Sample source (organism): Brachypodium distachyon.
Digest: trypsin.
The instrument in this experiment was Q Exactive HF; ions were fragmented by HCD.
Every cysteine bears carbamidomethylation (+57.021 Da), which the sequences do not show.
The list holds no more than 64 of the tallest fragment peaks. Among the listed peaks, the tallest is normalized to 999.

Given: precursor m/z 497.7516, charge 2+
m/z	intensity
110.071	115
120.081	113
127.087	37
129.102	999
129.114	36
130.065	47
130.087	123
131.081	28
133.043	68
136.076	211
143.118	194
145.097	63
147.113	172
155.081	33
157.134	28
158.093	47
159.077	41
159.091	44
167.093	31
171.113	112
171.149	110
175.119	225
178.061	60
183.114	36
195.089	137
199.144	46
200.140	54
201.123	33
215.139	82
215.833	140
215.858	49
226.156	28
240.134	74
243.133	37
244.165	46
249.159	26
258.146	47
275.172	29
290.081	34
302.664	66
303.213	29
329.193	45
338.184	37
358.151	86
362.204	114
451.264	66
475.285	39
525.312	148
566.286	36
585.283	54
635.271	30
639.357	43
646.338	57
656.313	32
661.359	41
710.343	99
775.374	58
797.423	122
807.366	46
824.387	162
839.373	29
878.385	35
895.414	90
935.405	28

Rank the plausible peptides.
{"VANGSDLYR": "99%"}

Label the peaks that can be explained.
129.11 (imm. R), 136.08 (imm. Y), 143.12 (a2), 158.09 (y1-NH3), 171.11 (b2), 175.12 (y1), 338.18 (y2), 451.26 (y3), 566.29 (y4), 710.34 (y6), 807.37 (y7-NH3), 824.39 (y7), 878.39 (y8-NH3), 895.41 (y8)

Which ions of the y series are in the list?
y1, y2, y3, y4, y6, y7 and y8.

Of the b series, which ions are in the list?
b2.